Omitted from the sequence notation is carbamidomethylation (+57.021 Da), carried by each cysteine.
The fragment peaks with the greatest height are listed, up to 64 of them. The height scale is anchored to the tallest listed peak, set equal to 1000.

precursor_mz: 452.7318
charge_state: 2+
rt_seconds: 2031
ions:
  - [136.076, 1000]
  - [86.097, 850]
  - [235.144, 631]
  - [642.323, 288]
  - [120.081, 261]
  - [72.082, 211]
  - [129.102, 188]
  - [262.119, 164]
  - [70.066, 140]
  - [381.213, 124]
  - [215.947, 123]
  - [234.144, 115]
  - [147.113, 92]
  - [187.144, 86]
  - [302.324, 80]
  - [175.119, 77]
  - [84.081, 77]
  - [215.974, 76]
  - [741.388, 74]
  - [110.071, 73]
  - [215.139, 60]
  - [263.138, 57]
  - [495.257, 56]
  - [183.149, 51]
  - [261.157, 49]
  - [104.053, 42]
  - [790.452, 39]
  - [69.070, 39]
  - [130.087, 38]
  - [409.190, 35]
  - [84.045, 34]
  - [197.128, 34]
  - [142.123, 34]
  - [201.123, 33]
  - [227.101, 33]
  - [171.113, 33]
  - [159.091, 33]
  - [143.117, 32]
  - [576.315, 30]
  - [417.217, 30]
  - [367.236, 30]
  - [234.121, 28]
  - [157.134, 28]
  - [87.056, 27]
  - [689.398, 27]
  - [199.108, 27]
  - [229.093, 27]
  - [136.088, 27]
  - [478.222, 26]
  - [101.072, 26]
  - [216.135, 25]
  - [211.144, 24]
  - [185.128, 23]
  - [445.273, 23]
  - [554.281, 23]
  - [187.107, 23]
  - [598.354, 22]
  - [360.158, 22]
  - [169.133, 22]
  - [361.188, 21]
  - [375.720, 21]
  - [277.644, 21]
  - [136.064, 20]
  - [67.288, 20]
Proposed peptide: YVFNFSK (firm, 99%)
Calculated mass: 903.4491 Da
Precursor error: -0.0 ppm
Measured neutral mass: 903.449 Da
Fragment annotation: imm V (72.082), imm K-NH3 (84.081), imm N (87.056), imm F (120.081), y1-H2O (129.102), y1-NH3 (130.087), imm Y (136.076), y1 (147.113), y2-H2O (216.135), int. FN-CO (234.121), y2 (234.144), a2 (235.144), int. FN (262.119), b2 (263.138), int. VFN (361.188), y3 (381.213), y4 (495.257), y5 (642.323), y6 (741.388)

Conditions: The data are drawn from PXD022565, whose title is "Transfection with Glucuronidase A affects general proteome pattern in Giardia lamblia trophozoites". Source organism: Giardia duodenalis assemblage B. Recorded for this sample: strain: WBC6; material: trophozoites; genotype: wild type (untransfected); medium: modified TYI-S-33. The digestion used trypsin. Mass spectrometer: Q Exactive HF. Fragmentation method: HCD.